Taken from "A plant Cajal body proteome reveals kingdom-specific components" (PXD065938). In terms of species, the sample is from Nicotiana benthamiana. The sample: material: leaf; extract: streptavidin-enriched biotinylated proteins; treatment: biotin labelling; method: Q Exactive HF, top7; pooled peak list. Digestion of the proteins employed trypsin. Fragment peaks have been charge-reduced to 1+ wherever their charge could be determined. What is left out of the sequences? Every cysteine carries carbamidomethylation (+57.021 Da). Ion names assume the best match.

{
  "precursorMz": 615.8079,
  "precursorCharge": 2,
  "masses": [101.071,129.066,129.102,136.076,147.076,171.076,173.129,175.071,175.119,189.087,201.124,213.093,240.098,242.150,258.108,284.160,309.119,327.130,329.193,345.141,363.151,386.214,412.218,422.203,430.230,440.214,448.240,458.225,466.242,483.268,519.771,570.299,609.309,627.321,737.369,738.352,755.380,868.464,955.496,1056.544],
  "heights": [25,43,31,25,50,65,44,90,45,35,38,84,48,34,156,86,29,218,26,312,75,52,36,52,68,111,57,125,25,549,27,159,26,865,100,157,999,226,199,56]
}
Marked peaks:
y1 175.12
y3 329.19
y4 386.21
y5 483.27
y6 570.30
y7 627.32
y8 755.38
y9 868.46
y10 955.50
y11 1056.54
b2 175.07
b4 363.15
y5-NH3 466.24
y7-H2O 609.31
y8-H2O 737.37
y8-NH3 738.35
y11-H2O++ 519.77
b3-H2O 258.11
b4-H2O 345.14
b5-H2O 458.23
a2 147.08
internal ST-H2O 171.08
internal SI-CO 173.13
internal ST 189.09
internal SI 201.12
internal IQ 242.15
internal TSIQ 430.23
Imm-Q 101.07
Suggested sequence: SSTSIQGSPGPGR
Estimated confidence: secure
Modified residues: none
Monoisotopic mass: 1229.6000 Da
Cleavages seen: 10 of 12
Neutral mass: 1229.601 Da
Order taken from the database: P11-G12